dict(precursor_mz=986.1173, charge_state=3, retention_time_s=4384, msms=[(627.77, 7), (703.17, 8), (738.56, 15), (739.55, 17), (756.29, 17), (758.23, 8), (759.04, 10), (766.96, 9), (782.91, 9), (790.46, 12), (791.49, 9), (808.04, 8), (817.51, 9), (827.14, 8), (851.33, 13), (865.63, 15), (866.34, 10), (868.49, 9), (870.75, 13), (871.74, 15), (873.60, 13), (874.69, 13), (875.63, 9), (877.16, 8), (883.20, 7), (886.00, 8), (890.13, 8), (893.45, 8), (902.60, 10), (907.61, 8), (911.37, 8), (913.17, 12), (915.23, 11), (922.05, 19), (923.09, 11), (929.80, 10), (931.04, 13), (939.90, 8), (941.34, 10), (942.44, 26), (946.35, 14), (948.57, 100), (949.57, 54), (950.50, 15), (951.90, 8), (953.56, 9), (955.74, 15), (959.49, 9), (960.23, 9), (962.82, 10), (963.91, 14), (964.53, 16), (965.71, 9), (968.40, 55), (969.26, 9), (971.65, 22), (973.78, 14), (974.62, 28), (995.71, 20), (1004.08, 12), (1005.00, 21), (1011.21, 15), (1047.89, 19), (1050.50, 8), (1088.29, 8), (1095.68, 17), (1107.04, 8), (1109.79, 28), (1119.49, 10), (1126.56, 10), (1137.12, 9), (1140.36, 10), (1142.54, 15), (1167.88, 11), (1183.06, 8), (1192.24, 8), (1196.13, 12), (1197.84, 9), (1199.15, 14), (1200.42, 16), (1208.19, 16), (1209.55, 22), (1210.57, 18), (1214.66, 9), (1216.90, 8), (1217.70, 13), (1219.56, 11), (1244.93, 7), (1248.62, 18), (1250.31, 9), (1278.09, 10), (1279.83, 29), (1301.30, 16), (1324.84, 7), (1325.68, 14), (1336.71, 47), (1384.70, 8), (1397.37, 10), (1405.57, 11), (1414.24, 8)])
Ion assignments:
| m/z | ion |
|---|---|
| 738.56 | y6 |
| 851.33 | y7 |
| 948.57 | y8 |
| 1095.68 | y9 |
| 1209.55 | y11 |
| 1324.84 | y12 |
| 907.61 | y17^2 |
| 1279.83 | y24^2 |
| 1414.24 | y27^2 |
| 1214.66 | b12 |
| 874.69 | b17^2 |
| 1005.00 | b20^2 |
| 1384.70 | b14-18 |
| 808.04 | b16-18^2 |
| 949.57 | y8+i |
| 1210.57 | y11+i |
Sequence: Q(deam)GVISAGRDEEAGMDDDGGFPITIDYVK, probability 55% or QGVISAGR(cit)DEEAGMDDDGGFPITIDYVK, probability 10% or QGVISAGRDEEAGMDDDGGFPITIDYVK at M+1, probability 5%

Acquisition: The sample derives from Haloferax volcanii. Protein digestion was performed with trypsin. The peptide ions were fragmented by CID; the mass spectrometer was LTQ Orbitrap Velos. MS2 resolution: low (0.5 m/z tolerance).